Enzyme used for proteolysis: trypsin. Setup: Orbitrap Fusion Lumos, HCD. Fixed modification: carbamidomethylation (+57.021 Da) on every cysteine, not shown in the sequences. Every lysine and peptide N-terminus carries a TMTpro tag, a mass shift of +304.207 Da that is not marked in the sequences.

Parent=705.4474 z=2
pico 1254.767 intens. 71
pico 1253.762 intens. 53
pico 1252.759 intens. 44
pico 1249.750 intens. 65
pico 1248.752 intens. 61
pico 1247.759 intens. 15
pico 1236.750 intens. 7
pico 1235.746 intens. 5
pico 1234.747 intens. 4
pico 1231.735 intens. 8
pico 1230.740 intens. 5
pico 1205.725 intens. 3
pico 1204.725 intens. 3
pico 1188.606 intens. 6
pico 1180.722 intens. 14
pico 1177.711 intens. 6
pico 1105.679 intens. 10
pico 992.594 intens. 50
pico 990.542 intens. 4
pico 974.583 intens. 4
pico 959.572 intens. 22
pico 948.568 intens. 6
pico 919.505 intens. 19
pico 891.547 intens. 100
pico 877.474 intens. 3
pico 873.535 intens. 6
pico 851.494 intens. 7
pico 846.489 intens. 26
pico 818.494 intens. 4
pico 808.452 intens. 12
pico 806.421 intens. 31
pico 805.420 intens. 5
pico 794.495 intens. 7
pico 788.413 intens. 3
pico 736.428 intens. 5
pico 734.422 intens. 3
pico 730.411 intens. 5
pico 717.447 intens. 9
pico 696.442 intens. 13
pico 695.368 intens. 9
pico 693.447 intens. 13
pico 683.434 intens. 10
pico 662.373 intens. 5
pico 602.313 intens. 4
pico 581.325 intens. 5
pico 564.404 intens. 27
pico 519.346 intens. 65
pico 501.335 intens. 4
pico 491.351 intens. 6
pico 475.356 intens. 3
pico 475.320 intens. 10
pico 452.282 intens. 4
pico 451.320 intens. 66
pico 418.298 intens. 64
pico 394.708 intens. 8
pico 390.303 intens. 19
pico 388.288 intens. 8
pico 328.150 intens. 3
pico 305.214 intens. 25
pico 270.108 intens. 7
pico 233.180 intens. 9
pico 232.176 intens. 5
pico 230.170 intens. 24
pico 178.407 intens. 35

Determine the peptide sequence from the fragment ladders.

The neutral mass calculated from the precursor m/z 705.4474 and charge 2+ is 1408.880 Da.

Starting from water plus a proton (19.018), the y series reads from the C-terminus:
y1 451.320: +432.302 = K(+304.21)
y2 564.404: +113.084 = L/I
y3 693.447: +129.043 = E
y4 794.495: +101.048 = T
y5 891.547: +97.052 = P
y6 992.594: +101.047 = T
Last y ion to MH+: 417.29 = L/I with the terminal +304.21

The b-ion series, read from the N-terminus, with a start of 1.007 (one proton):
b1 418.298: +417.291 = L/I with the terminal +304.21
b2 519.346: +101.048 = T
b4 717.447: +198.101 = a mass that would fit P + T
b5 846.489: +129.042 = E
b6 959.572: +113.083 = L/I
What is left from the last b ion to MH+ less water: 432.30 = K(+304.21)

LTPTELK is the matched peptide, and its calculated mass is 1408.879 Da. The mass differences alone cannot distinguish L from I.

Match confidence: firm
Explained peaks: y1 at 451.320, y2 at 564.404, y3 at 693.447, y4 at 794.495, y5 at 891.547, y6 at 992.594, b1 at 418.298, b2 at 519.346, b4 at 717.447, b5 at 846.489, b6 at 959.572, y5-H2O at 873.535, y6-H2O at 974.583, b2-H2O at 501.335, a1 at 390.303, a2 at 491.351, a5 at 818.494, precursor-H2O++ at 696.442, int. PTE at 328.150, whole tag at 305.214